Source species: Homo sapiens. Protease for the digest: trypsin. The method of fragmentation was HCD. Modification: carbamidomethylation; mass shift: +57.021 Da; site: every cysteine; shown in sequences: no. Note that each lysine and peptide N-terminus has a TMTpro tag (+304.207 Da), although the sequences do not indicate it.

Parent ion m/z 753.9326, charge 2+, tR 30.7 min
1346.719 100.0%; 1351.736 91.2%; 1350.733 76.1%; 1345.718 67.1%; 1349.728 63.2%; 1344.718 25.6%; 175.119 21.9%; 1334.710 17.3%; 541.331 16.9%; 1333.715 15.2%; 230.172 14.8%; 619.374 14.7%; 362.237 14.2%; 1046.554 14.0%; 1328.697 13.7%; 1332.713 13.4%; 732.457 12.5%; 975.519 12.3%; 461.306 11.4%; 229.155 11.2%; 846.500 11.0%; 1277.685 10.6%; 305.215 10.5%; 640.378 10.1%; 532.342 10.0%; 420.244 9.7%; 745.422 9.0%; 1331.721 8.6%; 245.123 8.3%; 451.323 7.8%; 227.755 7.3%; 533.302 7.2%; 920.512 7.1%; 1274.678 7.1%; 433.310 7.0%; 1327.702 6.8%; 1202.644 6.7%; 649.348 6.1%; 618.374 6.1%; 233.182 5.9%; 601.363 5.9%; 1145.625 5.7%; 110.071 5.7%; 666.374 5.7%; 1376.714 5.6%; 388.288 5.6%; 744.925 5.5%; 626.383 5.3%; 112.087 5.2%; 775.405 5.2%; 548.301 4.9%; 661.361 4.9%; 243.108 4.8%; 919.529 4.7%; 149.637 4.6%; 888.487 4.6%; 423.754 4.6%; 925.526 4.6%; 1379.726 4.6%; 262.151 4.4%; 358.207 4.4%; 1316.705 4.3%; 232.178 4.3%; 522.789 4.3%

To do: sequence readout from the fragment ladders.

A neutral mass of 1505.851 Da follows from the precursor at m/z 753.9326 with charge 2+.

With water plus a proton (19.018) as the starting point, the y ladder from the C-terminus reads:
y1 175.119: +156.101 = R
y2 262.151: +87.032 = S
y? 533.302: +271.151 = residues not identified by this step
y? 661.361: +128.059 = Q
y? 775.405: +114.044 = N
y? 888.487: +113.082 = L/I
y? 975.519: +87.032 = S
y? 1046.554: +71.035 = A
y? 1145.625: +99.071 = V
From the last y ion to the whole peptide (MH+): 361.23 = G with the terminal +304.21

The b ladder begins at 1.007 (a proton) and is read from the N-terminus:
b1 362.237: +361.230 = G with the terminal +304.21
b2 461.306: +99.069 = V
b3 532.342: +71.036 = A
b4 619.374: +87.032 = S
b5 732.457: +113.083 = L/I
b6 846.500: +114.043 = N

Putting the steps together: GVASLNQ[gap 271.151]SR. This is not a full sequence. I and L are not distinguished.

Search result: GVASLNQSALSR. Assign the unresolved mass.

271.151 Da is SAL, whose residues add up to 271.153.
The whole peptide comes to 1505.849 Da, against 1505.851 measured.

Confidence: confident
Identified fragments:
- 112.087: immonium R-17
- 175.119: y1
- 245.123: y2-17
- 262.151: y2
- 305.215: whole tag
- 358.207: y3-17
- 362.237: b1
- 433.310: a2
- 461.306: b2
- 532.342: b3
- 533.302: y5
- 601.363: b4-18
- 619.374: b4
- 661.361: y6
- 732.457: b5
- 744.925: p-18(2+)
- 745.422: p-17(2+)
- 775.405: y7
- 846.500: b6
- 888.487: y8
- 975.519: y9
- 1046.554: y10
- 1145.625: y11